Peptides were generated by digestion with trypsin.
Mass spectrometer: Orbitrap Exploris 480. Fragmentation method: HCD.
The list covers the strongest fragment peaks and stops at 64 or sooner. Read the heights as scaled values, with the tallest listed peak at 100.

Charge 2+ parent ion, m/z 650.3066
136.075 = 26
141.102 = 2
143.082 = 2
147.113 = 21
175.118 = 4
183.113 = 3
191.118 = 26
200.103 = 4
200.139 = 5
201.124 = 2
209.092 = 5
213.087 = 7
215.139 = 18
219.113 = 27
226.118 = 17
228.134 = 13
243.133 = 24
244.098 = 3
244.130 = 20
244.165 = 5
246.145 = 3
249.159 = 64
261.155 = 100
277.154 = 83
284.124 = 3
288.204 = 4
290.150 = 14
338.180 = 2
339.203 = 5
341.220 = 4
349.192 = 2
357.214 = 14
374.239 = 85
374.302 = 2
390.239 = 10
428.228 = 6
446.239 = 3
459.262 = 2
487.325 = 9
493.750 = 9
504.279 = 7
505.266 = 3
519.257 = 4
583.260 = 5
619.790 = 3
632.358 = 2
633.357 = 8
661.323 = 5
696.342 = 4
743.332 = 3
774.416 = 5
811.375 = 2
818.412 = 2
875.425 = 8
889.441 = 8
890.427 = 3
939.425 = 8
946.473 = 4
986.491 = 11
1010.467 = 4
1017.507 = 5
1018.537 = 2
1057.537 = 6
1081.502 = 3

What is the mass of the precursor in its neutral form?
Neutral mass: 1298.599 Da; formula: (m/z − 1.00728) × 2.

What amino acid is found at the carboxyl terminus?
Lysine, written K.

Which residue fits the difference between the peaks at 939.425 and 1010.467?
That is a gap of 71.042, so it matches alanine (A) (residue mass 71.037).

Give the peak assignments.
219.113 = b2, 191.118 = a2, 147.113 = y1, 290.150 = b3, 939.425 = y9, 875.425 = y9-CH4SO, 200.139 = y2-H2O, 583.260 = y5, 1017.507 = y11-CH4SO, 1010.467 = y10, 946.473 = y10-CH4SO, 696.342 = y6, 519.257 = y5-CH4SO, 1081.502 = y11, 349.192 = y3, 818.412 = y8-CH4SO, 811.375 = y7, 201.124 = y2-NH3

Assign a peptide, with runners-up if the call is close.
AFAAGADISM[Oxidation]MAK 0.90; or AFAAGADISMM[Oxidation]AK 0.05